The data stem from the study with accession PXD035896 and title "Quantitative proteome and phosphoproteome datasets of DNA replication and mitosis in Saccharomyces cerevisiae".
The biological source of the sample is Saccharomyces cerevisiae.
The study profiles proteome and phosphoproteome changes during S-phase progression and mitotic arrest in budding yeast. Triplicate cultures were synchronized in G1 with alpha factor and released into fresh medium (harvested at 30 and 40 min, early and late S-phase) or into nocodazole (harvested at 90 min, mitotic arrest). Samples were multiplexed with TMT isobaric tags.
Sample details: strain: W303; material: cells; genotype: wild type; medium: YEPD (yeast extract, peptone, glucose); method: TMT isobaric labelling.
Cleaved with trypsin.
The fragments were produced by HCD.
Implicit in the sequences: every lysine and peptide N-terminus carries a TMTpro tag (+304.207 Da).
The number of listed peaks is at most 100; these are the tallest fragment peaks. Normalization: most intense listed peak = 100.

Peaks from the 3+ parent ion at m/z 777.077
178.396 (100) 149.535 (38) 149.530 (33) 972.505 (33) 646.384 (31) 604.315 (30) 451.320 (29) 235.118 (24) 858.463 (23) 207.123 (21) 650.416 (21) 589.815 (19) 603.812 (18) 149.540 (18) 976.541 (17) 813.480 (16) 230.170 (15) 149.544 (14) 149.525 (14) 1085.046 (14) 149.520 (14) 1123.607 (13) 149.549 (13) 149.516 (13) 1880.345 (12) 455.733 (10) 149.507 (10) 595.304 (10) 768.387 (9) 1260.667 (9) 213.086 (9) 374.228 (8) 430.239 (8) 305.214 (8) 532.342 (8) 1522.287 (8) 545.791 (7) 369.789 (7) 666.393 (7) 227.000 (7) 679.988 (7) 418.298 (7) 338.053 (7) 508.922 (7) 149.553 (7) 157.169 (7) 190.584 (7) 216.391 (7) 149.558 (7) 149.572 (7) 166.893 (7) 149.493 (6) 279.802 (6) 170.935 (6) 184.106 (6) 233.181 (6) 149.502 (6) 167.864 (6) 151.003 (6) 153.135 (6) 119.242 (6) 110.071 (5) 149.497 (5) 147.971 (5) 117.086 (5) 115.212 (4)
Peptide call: LNNPDNPHFYYAQK
Confidence in the match: 99%
Matched intensity: 28%; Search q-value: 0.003; Protein match: Chitin synthase 3 (CHS3, P29465); Species: Saccharomyces cerevisiae; Order not fixed by the main ion series: P4-D5, A12-Q13
Peaks accounted for: b6 972.505, b3 646.384, y1 451.320, b5 858.463, y3 650.416, b8^2 603.812, y5 976.541, y4 813.480, y6 1123.607, b8-NH3^2 595.304, y7 1260.667, intact tag 305.214, b2 532.342, b1 418.298, imm. H 110.071